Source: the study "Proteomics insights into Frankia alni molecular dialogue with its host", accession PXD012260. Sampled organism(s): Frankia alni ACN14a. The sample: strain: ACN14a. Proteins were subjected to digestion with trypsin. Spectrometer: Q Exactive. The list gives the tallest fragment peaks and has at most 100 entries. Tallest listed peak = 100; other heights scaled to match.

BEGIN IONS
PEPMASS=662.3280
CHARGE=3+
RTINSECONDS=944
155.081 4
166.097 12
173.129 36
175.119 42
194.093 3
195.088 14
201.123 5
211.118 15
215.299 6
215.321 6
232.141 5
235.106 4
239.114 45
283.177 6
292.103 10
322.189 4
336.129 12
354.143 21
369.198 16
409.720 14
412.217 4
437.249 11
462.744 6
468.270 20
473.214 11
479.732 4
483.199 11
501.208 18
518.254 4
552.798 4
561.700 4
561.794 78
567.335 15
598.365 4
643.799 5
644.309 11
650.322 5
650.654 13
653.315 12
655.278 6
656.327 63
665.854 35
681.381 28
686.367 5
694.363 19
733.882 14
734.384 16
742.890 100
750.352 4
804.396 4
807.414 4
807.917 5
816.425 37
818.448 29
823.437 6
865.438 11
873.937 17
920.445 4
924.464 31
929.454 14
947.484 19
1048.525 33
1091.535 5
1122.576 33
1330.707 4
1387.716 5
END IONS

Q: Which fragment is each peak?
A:
155.08 → internal PG
175.12 → y1+
195.09 → internal GH
211.12 → a2+
239.11 → b2+
283.18 → internal PGK
336.13 → b3-H2O+
354.14 → b3+
369.20 → y3+
409.72 → y7++
437.25 → internal PGPGK
468.27 → y4+
473.21 → a4+
483.20 → b4-H2O+
501.21 → b4+
567.34 → y5+
643.80 → b12-H2O++
650.32 → internal PGKTEH
655.28 → b6+
656.33 → precursor-H2O+++
665.85 → y12++
681.38 → y6+
694.36 → y13++
733.88 → y14-H2O++
734.38 → y14-NH3++
742.89 → y14++
750.35 → b14-H2O++
807.41 → y15-H2O++
807.92 → y15-NH3++
816.43 → y15++
818.45 → y7+
865.44 → y16-NH3++
873.94 → y16++
924.46 → y17++
929.45 → y8-H2O+
947.48 → y8+
1048.53 → y9+
1330.71 → y12+
1387.72 → y13+

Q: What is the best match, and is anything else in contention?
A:
- HTDFPGPGKTEHNVVGHR 99%

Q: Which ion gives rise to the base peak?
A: That's y14++ at m/z 742.890, in other words the last 14 residues (PGPGKTEHNVVGHR), charge 2+.

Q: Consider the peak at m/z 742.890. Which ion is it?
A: The ion observed at m/z 742.890 is y14++. It represents the last 14 residues (PGPGKTEHNVVGHR), charge 2+.